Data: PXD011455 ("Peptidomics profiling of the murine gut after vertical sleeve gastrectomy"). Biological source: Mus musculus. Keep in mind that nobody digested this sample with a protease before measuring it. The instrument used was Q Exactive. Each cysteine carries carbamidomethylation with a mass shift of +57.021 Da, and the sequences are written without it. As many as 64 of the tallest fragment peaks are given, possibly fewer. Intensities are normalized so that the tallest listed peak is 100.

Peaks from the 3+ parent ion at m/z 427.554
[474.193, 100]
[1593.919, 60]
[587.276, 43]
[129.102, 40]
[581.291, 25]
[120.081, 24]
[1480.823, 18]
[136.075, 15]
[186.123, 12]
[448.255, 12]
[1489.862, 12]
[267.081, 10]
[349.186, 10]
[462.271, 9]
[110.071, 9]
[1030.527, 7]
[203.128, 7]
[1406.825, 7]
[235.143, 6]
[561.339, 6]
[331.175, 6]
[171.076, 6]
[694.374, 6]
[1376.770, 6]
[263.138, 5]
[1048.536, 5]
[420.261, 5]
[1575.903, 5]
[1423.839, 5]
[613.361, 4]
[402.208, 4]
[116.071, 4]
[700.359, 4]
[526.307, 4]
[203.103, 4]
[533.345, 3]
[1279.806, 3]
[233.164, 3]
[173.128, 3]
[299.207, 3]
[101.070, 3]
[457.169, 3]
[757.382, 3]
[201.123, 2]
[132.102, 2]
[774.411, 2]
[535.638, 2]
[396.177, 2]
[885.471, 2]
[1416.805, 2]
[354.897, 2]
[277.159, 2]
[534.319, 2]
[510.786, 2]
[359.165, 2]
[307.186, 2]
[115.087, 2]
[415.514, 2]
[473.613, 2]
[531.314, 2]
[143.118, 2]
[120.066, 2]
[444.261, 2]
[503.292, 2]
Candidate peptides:
  RDSDILGKYVD, 99%
PTMs: none | Elemental formula: C55H89N15O20 | Explained intensity: 45% | Cleavages seen: 7 of 10 | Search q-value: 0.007 | Species: Mus musculus
Peaks accounted for:
- imm Y, 136.08
- internal LGK, 299.21
- a3, 331.18
- internal GKY, 349.19
- b3, 359.17
- y3, 396.18
- internal GKYV, 448.26
- b4-NH3, 457.17
- internal LGKY, 462.27
- b4, 474.19
- y5, 581.29
- b5, 587.28
- y6, 694.37
- b6, 700.36
- b7, 757.38
- b8, 885.47
- b9-H2O, 1030.53
- b9, 1048.54